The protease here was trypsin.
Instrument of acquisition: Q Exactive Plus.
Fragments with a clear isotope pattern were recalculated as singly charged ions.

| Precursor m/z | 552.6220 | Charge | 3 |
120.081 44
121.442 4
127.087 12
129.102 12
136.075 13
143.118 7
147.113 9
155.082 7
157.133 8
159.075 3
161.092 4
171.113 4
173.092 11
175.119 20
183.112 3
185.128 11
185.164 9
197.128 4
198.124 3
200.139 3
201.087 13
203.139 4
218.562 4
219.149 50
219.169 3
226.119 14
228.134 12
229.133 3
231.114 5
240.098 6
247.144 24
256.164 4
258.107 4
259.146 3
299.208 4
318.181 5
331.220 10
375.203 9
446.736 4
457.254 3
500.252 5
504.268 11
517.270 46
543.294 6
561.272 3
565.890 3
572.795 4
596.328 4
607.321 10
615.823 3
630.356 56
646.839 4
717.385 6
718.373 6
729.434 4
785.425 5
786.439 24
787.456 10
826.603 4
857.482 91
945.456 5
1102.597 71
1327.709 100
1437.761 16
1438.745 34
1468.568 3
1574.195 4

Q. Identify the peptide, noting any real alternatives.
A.
1. AEQPQPLFLADDRR (prob. 0.99)

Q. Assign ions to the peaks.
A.
| m/z | ion |
|---|---|
| 1327.709 | y11 |
| 1102.597 | y9 |
| 120.081 | immonium F |
| 1438.745 | y12-NH3 |
| 175.119 | y1 |
| 1437.761 | y12-H2O |
| 201.087 | b2 |
| 173.092 | a2 |
| 331.220 | y2 |
| 607.321 | y10-NH3(2+) |
| 543.294 | y9-NH3(2+) |
| 446.736 | y7(2+) |
| 561.272 | y4 |

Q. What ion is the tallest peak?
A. The identity of the m/z 1327.709 peak is y11: the last 11 residues (PQPLFLADDRR), charge 1+.

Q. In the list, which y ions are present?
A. y1, y2, y4, y7, y9 and y11.

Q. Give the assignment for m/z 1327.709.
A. The peak at m/z 1327.709 comes from y11, that is, the last 11 residues (PQPLFLADDRR), charge 1+.

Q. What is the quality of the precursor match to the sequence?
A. The calculated m/z equals 552.6215; accordingly, the error equals +0.9 ppm.